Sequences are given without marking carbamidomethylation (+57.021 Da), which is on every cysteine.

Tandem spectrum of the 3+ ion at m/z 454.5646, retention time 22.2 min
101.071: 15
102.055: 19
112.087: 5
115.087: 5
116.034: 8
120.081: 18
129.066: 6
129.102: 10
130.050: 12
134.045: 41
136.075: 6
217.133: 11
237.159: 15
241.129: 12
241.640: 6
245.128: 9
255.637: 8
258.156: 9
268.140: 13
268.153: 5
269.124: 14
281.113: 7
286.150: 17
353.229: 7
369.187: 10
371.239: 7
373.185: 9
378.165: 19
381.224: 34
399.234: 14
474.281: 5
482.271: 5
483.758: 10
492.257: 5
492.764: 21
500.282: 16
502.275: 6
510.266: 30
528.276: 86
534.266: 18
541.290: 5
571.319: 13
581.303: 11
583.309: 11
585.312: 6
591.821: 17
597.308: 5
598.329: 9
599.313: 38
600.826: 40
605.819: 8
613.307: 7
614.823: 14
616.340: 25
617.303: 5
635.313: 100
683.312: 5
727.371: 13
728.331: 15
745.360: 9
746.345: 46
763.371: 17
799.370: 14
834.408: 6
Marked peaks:
  134.045 y1
  281.113 y2
  378.165 y3
  534.266 y4
  635.313 y5
  763.371 y6
  834.408 y7
  286.150 b2
  399.234 b3
  528.276 b4
  599.313 b5
  727.371 b6
  492.764 b8++
  541.290 b9++
  614.823 b10++
  116.034 y1-H2O
  617.303 y5-H2O
  745.360 y6-H2O
  746.345 y6-NH3
  373.185 y6-H2O++
  268.140 b2-H2O
  269.124 b2-NH3
  381.224 b3-H2O
  510.266 b4-H2O
  255.637 b4-H2O++
  581.303 b5-H2O
  483.758 b8-H2O++
  605.819 b10-H2O++
  102.055 a1
  258.156 a2
  371.239 a3
  500.282 a4
  571.319 a5
  217.133 int PF-CO
  245.128 int PF
  502.275 int TRPF
  101.071 imm(Q)
  112.087 imm(R-NH3)
  120.081 imm(F)
Interpretation: ERLEAQTRPFD
Confidence: almost certain
Modified residues: none
Monoisotopic mass: 1360.6735 Da
Bonds covered: 9 of 10
Neutral mass: 1360.672 Da
Specificity: one end was not made by the enzyme
Residues the ladder does not order: E1-R2

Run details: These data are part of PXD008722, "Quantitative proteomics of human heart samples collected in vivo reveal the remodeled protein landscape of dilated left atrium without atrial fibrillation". Sample organism: Homo sapiens. The sample: material: right atrium biopsy; clinical group: mitral valve regurgitation; fraction: 9. For digestion, trypsin was used. For these measurements the instrument was Q Exactive and fragmentation was done by HCD.